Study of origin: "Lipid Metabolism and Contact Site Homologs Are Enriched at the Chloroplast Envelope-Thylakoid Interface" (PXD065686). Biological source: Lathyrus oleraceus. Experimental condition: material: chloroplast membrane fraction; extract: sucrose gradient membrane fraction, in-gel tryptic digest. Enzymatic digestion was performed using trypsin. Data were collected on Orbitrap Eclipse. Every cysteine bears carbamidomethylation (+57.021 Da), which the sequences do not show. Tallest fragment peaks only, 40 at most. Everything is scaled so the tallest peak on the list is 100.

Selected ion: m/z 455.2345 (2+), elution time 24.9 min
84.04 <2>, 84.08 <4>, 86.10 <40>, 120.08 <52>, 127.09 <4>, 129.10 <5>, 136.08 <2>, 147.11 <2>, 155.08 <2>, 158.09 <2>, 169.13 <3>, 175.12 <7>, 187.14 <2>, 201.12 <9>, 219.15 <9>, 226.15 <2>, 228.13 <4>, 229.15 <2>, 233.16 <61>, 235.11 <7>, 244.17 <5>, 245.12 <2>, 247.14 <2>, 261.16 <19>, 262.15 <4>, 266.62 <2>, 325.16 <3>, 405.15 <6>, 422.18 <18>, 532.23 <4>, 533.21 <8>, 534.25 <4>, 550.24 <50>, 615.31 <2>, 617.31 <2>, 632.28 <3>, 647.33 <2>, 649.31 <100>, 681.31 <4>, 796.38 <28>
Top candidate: LFVQCSR, probability 99%
Mods: only the fixed ones
Calculated monoisotopic mass: 908.4538 Da
Matched intensity: 87%
Cleavages seen: 6 of 6
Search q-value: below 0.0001
Taxon: Pisum sativum
Order not fixed by the main ion series: none
Peak labels: 84.04 = Imm-Q-17, 86.10 = Imm-L/I, 120.08 = Imm-F, 158.09 = y1-17, 175.12 = y1, 219.15 = int FV-28, 228.13 = int VQ, 233.16 = a2, 245.12 = y2-17, 247.14 = int FV, 261.16 = b2, 262.15 = y2, 266.62 = y4-18^2+, 325.16 = y5^2+, 405.15 = y3-17, 422.18 = y3, 532.23 = y4-18, 533.21 = y4-17, 550.24 = y4, 632.28 = y5-17, 649.31 = y5, 796.38 = y6